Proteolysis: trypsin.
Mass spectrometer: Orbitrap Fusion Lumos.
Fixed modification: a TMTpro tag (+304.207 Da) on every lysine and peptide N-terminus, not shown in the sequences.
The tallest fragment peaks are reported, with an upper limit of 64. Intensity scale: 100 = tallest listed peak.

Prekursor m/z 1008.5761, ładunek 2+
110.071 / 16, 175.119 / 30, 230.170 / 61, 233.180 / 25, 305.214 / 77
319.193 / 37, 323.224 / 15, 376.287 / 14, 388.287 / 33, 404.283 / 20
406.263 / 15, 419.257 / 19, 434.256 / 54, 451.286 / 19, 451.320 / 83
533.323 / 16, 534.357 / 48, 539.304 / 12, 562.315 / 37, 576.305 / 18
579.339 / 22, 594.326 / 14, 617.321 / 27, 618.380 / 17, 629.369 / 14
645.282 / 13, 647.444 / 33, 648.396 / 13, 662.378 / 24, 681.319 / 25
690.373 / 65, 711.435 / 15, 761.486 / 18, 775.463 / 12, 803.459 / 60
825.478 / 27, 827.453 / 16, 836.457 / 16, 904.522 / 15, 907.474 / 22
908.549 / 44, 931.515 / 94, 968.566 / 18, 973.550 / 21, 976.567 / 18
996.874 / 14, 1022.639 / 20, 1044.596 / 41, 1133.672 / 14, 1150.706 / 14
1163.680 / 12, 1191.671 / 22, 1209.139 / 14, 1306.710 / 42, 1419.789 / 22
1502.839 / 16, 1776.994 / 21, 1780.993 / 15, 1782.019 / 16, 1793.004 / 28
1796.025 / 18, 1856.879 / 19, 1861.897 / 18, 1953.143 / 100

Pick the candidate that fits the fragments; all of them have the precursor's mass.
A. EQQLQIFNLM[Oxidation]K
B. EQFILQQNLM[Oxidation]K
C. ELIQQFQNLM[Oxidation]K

Option A: EQQLQIFNLM[Oxidation]K.

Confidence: 0.99
Fragment assignments: whole tag = 305.214 | a1 = 406.263 | b1 = 434.256 | y1 = 451.320 | y2-CH4SO = 534.357 | b2 = 562.315 | y3-CH4SO = 647.444 | a3 = 662.378 | b3 = 690.373 | y3 = 711.435 | y4-CH4SO = 761.486 | a4 = 775.463 | b4 = 803.459 | y4 = 825.478 | y5-CH4SO = 908.549 | b5 = 931.515 | b6 = 1044.596 | a7 = 1163.680 | b7 = 1191.671